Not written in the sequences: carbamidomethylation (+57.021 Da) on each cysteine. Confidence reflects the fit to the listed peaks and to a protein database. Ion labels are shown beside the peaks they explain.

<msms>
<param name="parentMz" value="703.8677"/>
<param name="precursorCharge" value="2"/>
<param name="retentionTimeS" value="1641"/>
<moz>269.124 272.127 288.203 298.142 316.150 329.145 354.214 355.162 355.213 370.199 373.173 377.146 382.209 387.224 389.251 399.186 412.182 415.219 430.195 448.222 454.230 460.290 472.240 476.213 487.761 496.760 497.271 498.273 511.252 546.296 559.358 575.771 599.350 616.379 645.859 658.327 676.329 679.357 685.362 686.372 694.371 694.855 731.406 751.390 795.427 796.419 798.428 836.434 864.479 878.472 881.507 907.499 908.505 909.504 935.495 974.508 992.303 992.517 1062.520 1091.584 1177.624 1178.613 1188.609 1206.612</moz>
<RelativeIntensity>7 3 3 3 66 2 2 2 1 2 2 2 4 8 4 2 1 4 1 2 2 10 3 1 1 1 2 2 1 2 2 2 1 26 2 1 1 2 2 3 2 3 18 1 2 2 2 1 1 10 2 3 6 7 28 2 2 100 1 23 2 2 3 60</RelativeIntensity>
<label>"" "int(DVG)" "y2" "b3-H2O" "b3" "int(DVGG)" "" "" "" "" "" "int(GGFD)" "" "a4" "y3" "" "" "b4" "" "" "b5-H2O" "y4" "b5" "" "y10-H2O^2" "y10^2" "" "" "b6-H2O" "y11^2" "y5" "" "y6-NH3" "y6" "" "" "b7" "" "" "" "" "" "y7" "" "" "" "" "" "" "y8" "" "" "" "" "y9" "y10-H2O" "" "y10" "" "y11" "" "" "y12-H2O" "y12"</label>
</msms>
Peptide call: TVDVGGFDGVATLR
Match confidence: 99%
Calculated monoisotopic mass: 1405.7201 Da
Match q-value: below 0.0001
Source protein: Alpha-2-macroglobulin (MXAN_0585, Q1DES0)
Location: 1386-1399
Taxon: Myxococcus xanthus
Precursor neutral mass: 1405.721 Da
Order not shown by the fragments: T1-V2, L13-R14

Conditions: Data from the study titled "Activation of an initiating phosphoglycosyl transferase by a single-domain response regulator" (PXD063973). Sample organism: Myxococcus xanthus DK 1622. Conditions of this sample: strain: DK1622 background; material: cells. Protein cleavage by trypsin. The peptide ions were fragmented by HCD; the mass spectrometer was Orbitrap Exploris 480.